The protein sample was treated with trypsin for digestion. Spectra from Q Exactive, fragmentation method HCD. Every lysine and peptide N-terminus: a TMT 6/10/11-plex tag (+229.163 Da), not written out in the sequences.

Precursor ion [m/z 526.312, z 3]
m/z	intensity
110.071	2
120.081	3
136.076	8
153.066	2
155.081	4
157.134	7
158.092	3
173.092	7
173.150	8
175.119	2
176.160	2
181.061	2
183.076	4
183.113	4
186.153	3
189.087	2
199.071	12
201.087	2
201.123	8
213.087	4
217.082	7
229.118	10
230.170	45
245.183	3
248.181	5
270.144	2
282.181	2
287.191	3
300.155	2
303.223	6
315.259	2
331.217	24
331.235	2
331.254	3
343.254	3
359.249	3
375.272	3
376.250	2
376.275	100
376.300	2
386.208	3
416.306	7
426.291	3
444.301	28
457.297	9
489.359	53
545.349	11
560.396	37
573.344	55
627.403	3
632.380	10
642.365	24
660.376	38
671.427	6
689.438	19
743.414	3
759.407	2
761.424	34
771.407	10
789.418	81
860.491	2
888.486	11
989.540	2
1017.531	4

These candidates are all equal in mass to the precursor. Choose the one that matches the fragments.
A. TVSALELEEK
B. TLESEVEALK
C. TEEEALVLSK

TLESEVEALK, listed as B. Matches (b and y ions) = 2 for A, 12 for B and 2 for C.

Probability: 99%
Peak assignments:
ion	m/z
y(1)	376.28
y(2)	489.36
y(2)(2+)	245.18
y(3)	560.40
y(4)	689.44
b(1)	331.22
b(2)	444.30
b(3)	573.34
b(4)	660.38
b(5)	789.42
b(6)	888.49
b(7)	1017.53
y(1)-NH3	359.25
y(4)-H2O	671.43
b(2)-H2O	426.29
b(4)-H2O	642.37
b(5)-H2O	771.41
a(1)	303.22
a(2)	416.31
a(3)	545.35
a(4)	632.38
a(5)	761.42
a(6)	860.49
a(7)	989.54
internal EA-CO	173.09
internal EA-H2O	183.08
internal ES-CO	189.09
internal ES-H2O	199.07
internal EA	201.09
internal EV-CO	201.12
internal ES	217.08
internal EV	229.12
internal VEA	300.16
whole tag	230.17